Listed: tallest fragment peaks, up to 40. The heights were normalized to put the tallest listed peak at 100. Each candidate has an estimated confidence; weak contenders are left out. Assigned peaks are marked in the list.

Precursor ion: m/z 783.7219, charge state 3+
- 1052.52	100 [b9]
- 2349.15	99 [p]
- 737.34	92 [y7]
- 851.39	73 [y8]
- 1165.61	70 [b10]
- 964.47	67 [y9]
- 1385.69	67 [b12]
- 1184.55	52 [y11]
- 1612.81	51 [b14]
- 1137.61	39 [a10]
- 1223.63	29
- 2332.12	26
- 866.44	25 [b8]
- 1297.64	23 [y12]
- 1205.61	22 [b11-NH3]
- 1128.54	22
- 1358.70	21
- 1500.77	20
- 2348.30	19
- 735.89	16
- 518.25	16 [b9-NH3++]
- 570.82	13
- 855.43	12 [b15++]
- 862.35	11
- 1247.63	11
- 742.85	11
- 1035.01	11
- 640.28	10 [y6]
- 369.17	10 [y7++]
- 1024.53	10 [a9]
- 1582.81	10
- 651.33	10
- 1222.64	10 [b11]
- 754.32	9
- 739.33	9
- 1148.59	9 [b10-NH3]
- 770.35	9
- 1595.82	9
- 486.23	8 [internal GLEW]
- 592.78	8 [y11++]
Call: QRPGQGLEWIGYINPGN(deam)GYTK
Assignment confidence: 80%
Other possibilities: none close

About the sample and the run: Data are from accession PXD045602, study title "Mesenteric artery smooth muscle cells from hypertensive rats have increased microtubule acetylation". The sample was sourced from Rattus norvegicus. Peptides were produced with trypsin as the protease. Instrument = timsTOF Pro. Peaks come from MaxQuant's processed lists, in which most multiply charged fragments are given as 1+.